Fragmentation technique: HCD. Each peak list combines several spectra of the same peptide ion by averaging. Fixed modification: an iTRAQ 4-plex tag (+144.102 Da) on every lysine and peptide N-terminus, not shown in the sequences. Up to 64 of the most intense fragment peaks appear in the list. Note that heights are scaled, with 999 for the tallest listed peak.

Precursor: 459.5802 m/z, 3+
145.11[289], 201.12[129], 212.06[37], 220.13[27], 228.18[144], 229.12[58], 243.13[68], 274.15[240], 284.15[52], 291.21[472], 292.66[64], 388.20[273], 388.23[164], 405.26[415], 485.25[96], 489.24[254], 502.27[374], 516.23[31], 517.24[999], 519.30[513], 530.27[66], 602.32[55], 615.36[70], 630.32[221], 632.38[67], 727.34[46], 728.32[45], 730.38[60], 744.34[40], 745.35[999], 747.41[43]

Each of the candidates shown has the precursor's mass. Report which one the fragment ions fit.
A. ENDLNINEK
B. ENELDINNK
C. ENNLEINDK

B: ENELDINNK.

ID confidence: 0.99
Annotated peaks:
b3	517.24
b5	745.35
y3	519.30
y1	291.21
y2	405.26
y3-NH3	502.27
tag ion	145.11
b2	388.20
a3	489.24
b1	274.15
b4	630.32
y2-NH3	388.23
LD-CO internal	201.12
y4-NH3	615.36
EL internal	243.13
y4	632.38
y5-NH3	730.38
LD internal	229.12
a4	602.32
b5-H2O	727.34
b5-NH3	728.32
y5	747.41